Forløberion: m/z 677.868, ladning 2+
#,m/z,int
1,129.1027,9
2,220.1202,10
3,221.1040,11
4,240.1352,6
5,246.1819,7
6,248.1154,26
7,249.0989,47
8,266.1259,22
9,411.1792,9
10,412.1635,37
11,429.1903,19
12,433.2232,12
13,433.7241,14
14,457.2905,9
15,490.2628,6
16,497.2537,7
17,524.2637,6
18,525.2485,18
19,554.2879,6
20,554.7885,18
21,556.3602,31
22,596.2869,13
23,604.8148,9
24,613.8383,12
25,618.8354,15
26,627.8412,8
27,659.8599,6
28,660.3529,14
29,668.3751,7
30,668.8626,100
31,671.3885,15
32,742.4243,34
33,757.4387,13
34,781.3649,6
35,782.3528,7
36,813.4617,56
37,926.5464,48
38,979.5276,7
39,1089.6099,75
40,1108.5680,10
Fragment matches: 457.2905 -> y4; 556.3602 -> y5 +V; 671.3885 -> y6 +D; 742.4243 -> y7 +A; 813.4617 -> y8 +A; 926.5464 -> y9 +L; 1089.6099 -> y10 +Y; 613.8383 -> y11(2+) +H; 266.1259 -> b2 +QH; 429.1903 -> b3 +Y; 604.8148 -> b11(2+); 129.1027 -> y1-H2O; 248.1154 -> b2-H2O; 249.0989 -> b2-NH3; 411.1792 -> b3-H2O; 412.1635 -> b3-NH3; 524.2637 -> b4-H2O; 525.2485 -> b4-NH3; 596.2869 -> b5-NH3; 781.3649 -> b7-H2O; 782.3528 -> b7-NH3; 668.8626 -> parent-H2O(2+)
Proposed sequence: QHYLAADVGRPK
Posterior probability: 99%
Modified residues: none
Theoretical neutral mass: 1353.7153 Da
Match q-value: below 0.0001
Source protein: ThiF family protein (DVU_2092, Q72AA5)
Location: 70-81
Organism: Nitratidesulfovibrio vulgaris
Order not fixed by the main ion series: G9-P11

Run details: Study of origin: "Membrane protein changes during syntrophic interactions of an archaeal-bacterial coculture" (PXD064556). The study's record names Nitratidesulfovibrio vulgaris str. Hildenborough and Methanococcus maripaludis S2. Recorded for this sample: material: whole cells; medium: CCMA medium, anaerobic, 37 °C; time: stationary phase. The digesting enzyme was trypsin. Acquisition details: instrument Orbitrap Exploris 480, fragmentation HCD.